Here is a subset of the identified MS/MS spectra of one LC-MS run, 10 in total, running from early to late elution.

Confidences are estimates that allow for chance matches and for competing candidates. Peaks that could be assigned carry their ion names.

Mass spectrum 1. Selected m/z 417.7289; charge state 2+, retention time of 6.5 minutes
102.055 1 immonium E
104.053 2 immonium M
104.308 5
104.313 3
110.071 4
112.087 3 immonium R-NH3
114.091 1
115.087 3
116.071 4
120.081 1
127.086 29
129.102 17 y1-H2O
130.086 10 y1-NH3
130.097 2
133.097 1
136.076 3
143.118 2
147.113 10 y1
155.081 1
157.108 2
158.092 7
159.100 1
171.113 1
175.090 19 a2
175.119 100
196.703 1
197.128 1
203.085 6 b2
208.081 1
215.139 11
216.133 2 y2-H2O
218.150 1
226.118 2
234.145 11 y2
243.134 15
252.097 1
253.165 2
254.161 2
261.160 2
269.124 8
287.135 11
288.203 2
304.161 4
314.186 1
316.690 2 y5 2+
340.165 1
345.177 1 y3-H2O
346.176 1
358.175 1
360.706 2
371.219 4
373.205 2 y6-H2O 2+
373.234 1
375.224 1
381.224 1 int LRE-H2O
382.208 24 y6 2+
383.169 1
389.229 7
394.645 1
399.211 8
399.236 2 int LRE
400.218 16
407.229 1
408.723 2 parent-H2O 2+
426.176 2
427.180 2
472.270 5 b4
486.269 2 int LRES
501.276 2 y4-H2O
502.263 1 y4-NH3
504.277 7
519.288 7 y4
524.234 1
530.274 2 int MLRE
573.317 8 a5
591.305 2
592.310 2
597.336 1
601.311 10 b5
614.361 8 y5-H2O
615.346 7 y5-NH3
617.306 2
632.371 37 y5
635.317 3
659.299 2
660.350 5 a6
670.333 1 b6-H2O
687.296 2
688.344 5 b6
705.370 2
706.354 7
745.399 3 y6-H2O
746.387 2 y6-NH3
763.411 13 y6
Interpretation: AMLRESK [99%]
Mass error: +0.4 ppm
Protein match: LYR motif-containing protein 4 (LYRM4, Q9HD34)
Organism: Homo sapiens
Observed mass: 833.443 Da
Residues whose order the peaks leave open: none

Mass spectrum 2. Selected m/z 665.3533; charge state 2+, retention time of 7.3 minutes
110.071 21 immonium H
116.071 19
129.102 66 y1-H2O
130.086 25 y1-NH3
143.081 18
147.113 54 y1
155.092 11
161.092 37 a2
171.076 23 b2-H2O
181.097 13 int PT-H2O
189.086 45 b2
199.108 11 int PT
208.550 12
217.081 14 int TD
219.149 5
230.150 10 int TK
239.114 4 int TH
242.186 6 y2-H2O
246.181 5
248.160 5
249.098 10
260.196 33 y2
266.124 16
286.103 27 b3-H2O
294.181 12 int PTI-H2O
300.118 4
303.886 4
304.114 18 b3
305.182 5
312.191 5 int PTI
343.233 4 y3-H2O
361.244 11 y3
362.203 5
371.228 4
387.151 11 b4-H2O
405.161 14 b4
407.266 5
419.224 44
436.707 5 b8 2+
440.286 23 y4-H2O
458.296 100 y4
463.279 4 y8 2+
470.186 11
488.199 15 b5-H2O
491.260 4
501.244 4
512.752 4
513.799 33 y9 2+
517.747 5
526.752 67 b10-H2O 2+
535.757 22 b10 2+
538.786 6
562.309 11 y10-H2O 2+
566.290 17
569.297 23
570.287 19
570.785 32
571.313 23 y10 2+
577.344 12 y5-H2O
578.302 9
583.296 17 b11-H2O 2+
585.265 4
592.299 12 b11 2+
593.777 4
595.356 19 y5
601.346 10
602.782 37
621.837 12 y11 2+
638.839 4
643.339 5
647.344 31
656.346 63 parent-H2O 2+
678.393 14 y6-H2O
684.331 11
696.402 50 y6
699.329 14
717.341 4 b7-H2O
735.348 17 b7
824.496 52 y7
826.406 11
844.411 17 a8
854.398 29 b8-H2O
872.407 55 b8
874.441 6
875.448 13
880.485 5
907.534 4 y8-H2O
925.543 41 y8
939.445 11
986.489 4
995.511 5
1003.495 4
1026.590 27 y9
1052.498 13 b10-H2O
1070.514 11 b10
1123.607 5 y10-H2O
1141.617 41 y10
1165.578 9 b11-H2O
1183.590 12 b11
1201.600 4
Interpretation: STDTTKTHPTIK [99%]
Mass error: -1.2 ppm
Protein match: Transcription factor p65 (RELA, Q04206)
Organism: Homo sapiens
Observed mass: 1328.692 Da
Residues whose order the peaks leave open: none

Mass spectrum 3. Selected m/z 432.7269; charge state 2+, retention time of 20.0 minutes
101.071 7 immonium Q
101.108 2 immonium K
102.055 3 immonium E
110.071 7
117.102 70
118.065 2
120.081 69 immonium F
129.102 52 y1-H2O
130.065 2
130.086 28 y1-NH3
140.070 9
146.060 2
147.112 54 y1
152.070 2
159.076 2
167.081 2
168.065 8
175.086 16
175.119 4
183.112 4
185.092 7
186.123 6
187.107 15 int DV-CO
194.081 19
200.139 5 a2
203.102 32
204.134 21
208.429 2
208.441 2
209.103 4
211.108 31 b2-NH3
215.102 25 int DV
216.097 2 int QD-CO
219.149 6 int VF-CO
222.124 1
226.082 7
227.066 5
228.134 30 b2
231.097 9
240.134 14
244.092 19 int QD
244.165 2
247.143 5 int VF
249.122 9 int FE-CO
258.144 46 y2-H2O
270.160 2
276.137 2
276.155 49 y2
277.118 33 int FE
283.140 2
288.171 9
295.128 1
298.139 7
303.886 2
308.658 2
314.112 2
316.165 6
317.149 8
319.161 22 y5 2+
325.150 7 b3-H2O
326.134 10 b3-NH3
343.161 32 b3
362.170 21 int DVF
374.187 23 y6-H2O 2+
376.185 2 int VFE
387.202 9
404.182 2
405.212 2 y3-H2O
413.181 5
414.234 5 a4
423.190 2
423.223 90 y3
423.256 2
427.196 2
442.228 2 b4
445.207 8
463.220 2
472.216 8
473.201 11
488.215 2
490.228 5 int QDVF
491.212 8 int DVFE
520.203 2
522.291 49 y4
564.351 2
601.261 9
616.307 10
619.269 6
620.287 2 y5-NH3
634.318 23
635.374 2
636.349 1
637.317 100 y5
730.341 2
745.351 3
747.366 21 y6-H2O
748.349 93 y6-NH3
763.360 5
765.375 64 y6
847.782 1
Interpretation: VQDVFEK [99%]
Mass error: +0.4 ppm
Protein match: Voltage-dependent calcium channel subunit alpha-2/delta-2 (CACNA2D2, Q9NY47)
Organism: Homo sapiens
Observed mass: 863.439 Da
Residues whose order the peaks leave open: none

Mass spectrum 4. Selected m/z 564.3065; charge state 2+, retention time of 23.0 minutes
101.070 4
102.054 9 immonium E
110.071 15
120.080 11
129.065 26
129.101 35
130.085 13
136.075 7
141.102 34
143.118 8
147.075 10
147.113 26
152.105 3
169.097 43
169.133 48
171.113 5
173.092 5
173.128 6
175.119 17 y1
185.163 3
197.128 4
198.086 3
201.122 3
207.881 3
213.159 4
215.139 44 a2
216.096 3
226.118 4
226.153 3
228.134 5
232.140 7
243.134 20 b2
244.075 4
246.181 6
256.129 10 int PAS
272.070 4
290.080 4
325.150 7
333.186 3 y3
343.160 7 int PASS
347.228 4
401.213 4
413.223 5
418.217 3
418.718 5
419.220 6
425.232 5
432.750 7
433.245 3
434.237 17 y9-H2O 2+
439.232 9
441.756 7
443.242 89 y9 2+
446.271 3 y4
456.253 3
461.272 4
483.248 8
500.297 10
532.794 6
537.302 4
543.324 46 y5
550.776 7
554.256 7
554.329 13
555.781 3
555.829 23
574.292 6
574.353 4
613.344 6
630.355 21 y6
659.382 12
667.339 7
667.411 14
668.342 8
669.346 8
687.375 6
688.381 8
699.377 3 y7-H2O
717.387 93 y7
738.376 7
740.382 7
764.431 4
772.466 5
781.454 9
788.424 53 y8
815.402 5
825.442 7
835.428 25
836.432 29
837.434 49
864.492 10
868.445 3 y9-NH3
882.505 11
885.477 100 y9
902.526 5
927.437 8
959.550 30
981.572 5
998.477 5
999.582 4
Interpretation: LEPASSPLASR [99%]
Mass error: +0.2 ppm
Protein match: Unconventional myosin-XVIIIb (MYO18B, Q8IUG5)
Organism: Homo sapiens
Observed mass: 1126.598 Da
Residues whose order the peaks leave open: L1-E2, A9-S10
Probably mixed in: EC(+57.02)PAIDYTR (2+, m/z 562.76): b2 290.080, y3 439.232, y4 554.256, y5 667.339, y6 738.376, y7 835.428

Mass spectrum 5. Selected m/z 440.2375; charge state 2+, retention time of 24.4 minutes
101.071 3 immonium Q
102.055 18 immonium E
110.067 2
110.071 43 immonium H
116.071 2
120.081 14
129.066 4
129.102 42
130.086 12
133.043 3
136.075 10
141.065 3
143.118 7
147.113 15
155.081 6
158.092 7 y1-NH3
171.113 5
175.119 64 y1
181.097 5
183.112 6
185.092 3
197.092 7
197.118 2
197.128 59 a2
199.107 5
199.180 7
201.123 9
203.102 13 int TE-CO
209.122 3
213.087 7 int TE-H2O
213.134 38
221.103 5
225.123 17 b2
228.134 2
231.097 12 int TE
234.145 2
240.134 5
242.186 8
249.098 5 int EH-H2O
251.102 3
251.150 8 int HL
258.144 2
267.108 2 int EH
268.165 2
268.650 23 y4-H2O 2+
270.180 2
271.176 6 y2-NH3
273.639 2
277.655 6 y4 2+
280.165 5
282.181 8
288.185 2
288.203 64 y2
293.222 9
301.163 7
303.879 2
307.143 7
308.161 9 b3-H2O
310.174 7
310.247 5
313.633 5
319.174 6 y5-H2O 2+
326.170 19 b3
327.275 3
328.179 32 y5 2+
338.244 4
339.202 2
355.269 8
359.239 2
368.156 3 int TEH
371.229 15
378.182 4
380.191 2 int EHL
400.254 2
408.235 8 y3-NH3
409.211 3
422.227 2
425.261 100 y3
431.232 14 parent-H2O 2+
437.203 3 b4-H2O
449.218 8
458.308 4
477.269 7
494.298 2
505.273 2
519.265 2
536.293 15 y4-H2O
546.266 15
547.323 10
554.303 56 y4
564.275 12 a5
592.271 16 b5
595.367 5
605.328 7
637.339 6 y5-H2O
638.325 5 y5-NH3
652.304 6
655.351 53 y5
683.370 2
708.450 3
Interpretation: (-17.03)-QLTEHLR [99%]
Mass error: -0.6 ppm
Observed mass: 878.460 Da
Residues whose order the peaks leave open: Q1-L2

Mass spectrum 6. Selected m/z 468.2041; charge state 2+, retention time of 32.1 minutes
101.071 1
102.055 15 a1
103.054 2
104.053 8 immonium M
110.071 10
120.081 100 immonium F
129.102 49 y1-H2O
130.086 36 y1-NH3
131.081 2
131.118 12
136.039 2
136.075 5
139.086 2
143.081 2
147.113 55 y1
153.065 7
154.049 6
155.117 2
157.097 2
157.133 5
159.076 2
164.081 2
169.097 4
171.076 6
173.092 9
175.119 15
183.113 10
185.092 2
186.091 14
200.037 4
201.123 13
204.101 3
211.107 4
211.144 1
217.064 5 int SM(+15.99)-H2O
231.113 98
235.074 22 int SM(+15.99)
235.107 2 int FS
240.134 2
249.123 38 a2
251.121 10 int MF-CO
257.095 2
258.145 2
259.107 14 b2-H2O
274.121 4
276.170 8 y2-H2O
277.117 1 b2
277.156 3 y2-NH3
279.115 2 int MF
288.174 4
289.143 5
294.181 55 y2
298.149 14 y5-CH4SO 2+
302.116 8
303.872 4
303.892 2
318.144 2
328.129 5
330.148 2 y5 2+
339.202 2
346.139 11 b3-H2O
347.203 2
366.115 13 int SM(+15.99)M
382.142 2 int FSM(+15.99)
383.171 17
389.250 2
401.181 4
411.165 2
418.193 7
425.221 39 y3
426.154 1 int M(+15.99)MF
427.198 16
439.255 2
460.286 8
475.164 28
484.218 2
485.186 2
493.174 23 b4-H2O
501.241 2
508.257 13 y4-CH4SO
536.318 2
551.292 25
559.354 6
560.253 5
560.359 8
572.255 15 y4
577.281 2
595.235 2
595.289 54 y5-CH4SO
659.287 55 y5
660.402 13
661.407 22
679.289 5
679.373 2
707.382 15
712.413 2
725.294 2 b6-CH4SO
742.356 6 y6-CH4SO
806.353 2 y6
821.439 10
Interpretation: EFSM(+15.99)MFK [99%]
Mass error: +0.8 ppm
Protein match: Spectrin alpha chain, non-erythrocytic 1 (SPTAN1, Q13813)
Organism: Homo sapiens
Observed mass: 934.394 Da
Residues whose order the peaks leave open: none

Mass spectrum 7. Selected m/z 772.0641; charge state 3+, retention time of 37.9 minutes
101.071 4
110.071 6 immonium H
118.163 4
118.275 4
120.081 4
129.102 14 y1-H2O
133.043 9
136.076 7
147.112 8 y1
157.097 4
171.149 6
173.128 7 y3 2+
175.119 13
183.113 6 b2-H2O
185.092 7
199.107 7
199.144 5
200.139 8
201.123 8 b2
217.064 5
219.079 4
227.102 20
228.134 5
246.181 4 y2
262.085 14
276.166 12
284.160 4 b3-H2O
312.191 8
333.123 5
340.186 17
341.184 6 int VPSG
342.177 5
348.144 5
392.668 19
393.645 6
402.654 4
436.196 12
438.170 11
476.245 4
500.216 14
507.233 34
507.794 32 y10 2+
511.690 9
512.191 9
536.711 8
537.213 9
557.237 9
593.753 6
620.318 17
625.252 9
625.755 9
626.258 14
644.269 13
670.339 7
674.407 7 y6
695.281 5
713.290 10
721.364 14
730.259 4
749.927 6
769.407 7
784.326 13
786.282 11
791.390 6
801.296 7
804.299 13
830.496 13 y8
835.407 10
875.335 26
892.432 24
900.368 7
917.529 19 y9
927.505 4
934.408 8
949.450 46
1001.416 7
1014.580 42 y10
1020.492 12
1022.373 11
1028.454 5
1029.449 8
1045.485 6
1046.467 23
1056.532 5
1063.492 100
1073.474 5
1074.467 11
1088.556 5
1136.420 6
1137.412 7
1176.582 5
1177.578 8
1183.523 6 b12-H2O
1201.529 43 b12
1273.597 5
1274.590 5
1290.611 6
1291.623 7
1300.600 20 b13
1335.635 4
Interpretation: VTTVASHTSDSDVPSGVTEVVVK [90%]
Mass error: +0.2 ppm
Protein match: Clusterin (CLU, P10909)
Organism: Homo sapiens
Observed mass: 2313.170 Da
Residues whose order the peaks leave open: V1-T2, T3-D12, G16-V17, T18-V20

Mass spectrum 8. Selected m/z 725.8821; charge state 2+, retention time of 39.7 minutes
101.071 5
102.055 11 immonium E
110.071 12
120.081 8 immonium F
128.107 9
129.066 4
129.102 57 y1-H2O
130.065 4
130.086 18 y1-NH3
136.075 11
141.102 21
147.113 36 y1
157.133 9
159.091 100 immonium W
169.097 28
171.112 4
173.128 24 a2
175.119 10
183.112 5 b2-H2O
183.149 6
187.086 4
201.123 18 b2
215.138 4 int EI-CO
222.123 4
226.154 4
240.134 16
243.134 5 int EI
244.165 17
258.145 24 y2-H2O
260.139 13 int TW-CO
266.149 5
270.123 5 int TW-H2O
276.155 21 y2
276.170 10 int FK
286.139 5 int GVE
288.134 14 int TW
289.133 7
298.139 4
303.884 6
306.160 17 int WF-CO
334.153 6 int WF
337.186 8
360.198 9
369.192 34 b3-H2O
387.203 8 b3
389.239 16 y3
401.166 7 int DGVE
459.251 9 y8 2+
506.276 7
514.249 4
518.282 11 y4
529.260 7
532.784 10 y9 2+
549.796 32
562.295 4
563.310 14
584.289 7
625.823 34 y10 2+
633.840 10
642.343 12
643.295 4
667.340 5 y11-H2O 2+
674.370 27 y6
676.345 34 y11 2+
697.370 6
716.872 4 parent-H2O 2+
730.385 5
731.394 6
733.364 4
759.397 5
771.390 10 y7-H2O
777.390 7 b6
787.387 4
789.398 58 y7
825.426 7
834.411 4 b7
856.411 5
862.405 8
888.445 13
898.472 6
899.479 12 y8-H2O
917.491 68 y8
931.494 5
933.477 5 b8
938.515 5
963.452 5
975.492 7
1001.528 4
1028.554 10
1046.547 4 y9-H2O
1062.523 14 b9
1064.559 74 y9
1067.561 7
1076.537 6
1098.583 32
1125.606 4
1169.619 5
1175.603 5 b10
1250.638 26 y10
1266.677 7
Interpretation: VTWFKDGVEIEK [99%]
Mass error: -0.5 ppm
Protein match: Titin (TTN, Q8WZ42)
Organism: Homo sapiens
Observed mass: 1449.750 Da
Residues whose order the peaks leave open: none

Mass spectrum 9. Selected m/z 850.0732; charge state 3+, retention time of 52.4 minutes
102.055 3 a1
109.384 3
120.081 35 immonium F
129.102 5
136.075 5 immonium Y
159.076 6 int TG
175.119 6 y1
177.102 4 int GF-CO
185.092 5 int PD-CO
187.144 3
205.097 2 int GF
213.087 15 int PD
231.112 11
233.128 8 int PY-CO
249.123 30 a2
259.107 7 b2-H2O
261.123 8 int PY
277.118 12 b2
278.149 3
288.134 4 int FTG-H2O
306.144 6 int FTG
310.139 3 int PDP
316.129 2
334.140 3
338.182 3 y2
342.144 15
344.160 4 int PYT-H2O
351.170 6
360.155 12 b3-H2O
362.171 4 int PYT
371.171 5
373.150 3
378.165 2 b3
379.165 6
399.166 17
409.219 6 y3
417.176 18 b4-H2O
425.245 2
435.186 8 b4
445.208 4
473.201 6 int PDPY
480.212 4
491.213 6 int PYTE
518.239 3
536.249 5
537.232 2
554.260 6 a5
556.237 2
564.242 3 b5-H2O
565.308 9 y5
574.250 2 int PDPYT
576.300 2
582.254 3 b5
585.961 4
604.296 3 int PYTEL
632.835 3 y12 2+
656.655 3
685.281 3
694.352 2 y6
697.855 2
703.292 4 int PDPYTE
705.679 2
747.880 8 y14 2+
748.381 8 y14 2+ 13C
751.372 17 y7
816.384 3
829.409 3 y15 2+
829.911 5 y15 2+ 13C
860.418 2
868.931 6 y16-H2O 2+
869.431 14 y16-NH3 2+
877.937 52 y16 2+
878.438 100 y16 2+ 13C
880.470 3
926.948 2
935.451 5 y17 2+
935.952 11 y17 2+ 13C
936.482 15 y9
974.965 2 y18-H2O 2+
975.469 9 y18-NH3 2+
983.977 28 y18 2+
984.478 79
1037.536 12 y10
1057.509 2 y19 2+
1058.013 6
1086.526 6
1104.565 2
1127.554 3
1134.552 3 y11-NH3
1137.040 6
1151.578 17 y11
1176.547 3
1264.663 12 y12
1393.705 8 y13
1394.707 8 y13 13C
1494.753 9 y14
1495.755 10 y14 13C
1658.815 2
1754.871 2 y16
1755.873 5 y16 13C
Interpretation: EFTGFPDPYTELNTGKGEGVAYR [99%]
Mass error: +2.3 ppm
Protein match: Dysferlin (DYSF, O75923)
Organism: Homo sapiens
Observed mass: 2547.198 Da
Residues whose order the peaks leave open: E1-F2, G15-K16, G19-V20

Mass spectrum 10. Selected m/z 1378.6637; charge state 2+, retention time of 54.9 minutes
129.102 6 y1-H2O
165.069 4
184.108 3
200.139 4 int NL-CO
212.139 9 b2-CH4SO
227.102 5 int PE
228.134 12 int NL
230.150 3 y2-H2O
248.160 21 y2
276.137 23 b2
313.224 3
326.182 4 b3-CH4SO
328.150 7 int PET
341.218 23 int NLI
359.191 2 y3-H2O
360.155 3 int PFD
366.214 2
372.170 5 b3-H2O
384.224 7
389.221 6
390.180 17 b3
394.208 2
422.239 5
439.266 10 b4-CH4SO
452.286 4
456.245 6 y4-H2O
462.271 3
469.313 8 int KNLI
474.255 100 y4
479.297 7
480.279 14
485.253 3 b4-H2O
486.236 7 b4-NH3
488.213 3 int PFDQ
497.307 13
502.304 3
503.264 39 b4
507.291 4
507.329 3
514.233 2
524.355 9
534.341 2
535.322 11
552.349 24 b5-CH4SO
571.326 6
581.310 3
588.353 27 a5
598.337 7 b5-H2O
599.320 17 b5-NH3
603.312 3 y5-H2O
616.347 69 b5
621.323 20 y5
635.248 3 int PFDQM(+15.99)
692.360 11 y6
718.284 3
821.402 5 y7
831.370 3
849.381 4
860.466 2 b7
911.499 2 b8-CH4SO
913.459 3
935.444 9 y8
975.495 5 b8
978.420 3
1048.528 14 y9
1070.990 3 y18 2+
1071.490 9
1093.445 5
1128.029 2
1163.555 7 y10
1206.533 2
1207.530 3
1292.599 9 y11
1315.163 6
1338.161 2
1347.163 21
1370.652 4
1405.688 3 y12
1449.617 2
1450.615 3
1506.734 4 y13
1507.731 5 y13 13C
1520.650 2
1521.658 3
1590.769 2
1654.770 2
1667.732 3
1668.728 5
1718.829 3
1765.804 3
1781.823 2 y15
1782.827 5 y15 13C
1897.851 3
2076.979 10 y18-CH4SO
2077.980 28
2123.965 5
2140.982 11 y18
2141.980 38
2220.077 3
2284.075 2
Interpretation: M(+15.99)KNLIPFDQM(+15.99)TIEDLNEAFPETK [99%]
Mass error: +1.6 ppm
Protein match: ATP synthase peripheral stalk subunit d, mitochondrial (ATP5PD, O75947)
Organism: Homo sapiens
Observed mass: 2755.313 Da
Residues whose order the peaks leave open: M1-K2, P6-F7, Q9-M10, P20-E21, T22-K23

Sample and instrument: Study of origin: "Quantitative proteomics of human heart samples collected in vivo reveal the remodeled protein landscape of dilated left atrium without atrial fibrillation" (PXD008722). The biological source of the sample is Homo sapiens. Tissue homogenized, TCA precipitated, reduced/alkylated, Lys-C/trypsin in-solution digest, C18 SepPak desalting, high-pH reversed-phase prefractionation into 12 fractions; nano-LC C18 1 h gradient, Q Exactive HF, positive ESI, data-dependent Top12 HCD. Sample details: material: right atrium biopsy; clinical group: mitral valve regurgitation; fraction: 3. The proteins had been digested by trypsin. The fragmentation method was HCD.